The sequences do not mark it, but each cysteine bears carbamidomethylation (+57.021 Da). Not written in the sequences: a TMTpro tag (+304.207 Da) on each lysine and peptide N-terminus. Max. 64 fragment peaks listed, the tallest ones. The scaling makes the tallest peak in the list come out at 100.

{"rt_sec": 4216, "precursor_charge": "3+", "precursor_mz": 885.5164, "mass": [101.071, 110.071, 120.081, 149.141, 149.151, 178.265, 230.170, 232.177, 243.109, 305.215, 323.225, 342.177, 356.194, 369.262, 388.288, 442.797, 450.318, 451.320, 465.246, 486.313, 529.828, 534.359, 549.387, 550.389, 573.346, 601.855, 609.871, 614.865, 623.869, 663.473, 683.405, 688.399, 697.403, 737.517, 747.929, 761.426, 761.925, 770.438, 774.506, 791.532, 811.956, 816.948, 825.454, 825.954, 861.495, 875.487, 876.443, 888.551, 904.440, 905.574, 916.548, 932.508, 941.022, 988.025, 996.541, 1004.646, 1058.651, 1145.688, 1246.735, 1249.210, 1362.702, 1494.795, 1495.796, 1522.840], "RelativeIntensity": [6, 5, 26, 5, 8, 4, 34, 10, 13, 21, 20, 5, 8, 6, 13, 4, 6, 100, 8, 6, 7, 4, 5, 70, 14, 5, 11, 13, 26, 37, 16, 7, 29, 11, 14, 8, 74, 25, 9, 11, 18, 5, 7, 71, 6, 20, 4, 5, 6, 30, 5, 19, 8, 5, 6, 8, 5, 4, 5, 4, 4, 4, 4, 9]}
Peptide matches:
  KFSSSTFEQVNQLVK - confident
Modified residues: only the fixed ones | Elemental formula: C102[13C]21H199N23[15N]6O34 | Calculated monoisotopic mass: 2653.5261 Da | Error: +0.5 ppm | Bond coverage: 14 of 14 | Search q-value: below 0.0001 | Source protein: Vitamin D-binding protein (Gc, P21614) | Species: Mus musculus | Measured neutral mass: 2653.527 Da | Order not shown by the fragments: none
Assigned peaks:
  101.071 immonium Q
  120.081 immonium F
  243.109 NQ internal
  305.215 whole tag
  342.177 QVN internal
  356.194 NQL internal
  369.262 b1^2
  442.797 b2^2
  451.320 y1
  486.313 b3^2
  529.828 b4^2
  550.389 y2
  573.346 b5^2
  614.865 b6-H2O^2
  623.869 b6^2
  663.473 y3
  688.399 b7-H2O^2
  697.403 b7^2
  737.517 b1
  761.925 b8^2
  774.506 y4-NH3
  791.532 y4
  816.948 b9-H2O^2
  825.954 b9^2
  875.487 b10^2
  888.551 y5-NH3
  905.574 y5
  932.508 b11^2
  988.025 b12-NH3^2
  996.541 b12^2
  1004.646 y6
  1058.651 b4
  1145.688 b5
  1246.735 b6
  1522.840 b8

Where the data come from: Organism of origin: Mus musculus. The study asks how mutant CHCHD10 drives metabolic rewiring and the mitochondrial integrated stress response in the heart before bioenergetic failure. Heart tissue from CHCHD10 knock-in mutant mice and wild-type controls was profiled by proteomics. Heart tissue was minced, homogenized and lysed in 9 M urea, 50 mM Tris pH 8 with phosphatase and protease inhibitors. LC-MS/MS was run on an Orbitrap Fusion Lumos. The sample: material: heart. Enzymatic digestion was performed using trypsin. Instrument: Orbitrap Fusion Lumos; fragmentation: HCD.